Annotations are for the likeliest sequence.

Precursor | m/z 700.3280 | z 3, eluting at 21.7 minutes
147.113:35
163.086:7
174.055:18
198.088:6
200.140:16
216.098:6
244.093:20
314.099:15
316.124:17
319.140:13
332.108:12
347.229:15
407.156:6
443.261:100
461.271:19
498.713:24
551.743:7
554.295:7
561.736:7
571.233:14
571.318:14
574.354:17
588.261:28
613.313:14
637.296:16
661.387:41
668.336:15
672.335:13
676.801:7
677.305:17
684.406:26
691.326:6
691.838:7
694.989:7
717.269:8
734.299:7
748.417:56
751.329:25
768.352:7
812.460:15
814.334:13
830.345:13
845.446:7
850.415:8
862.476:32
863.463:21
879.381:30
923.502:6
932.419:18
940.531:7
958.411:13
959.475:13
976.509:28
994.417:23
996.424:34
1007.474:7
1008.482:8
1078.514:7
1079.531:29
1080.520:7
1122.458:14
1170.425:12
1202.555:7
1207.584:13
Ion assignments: 147.113 -> y1; 198.088 -> NT-H2O internal; 216.098 -> NT internal; 244.093 -> EN internal; 316.124 -> NNS internal; 347.229 -> y3; 407.156 -> ENY internal; 443.261 -> y4-H2O; 461.271 -> y4; 561.736 -> b9^2+; 571.233 -> b5-NH3; 574.354 -> y5; 588.261 -> b5; 661.387 -> y6; 734.299 -> b6-NH3; 748.417 -> y7; 751.329 -> b6; 845.446 -> y8-NH3; 879.381 -> b7; 959.475 -> y9-NH3; 976.509 -> y9; 994.417 -> b8; 1122.458 -> b9; 1202.555 -> y11-NH3
Rank 1: KSEENYQDQNNSSINTVK as its M+1 isotope
Confidence: 90%
Competing matches: nothing close
Modifications: none; Calculated monoisotopic mass: 2096.9611 Da; Taxon: Homo sapiens; Residues whose order the peaks leave open: K1-N5, T16-V17
Probable co-eluting peptide: DSEEQQLQPQAK (2+, m/z 700.84): 332.108 -> b3; 571.318 -> y5; 684.406 -> y6; 717.269 -> b6; 812.460 -> y7; 958.411 -> b8

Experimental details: Biological source: Homo sapiens. Recorded for this sample: strain: U2OS; treatment: hydroxyurea; time: 24 h; extract: His10-SUMO-2 conjugate purification (denaturing). Digest: trypsin. For these spectra the fragmentation method was HCD.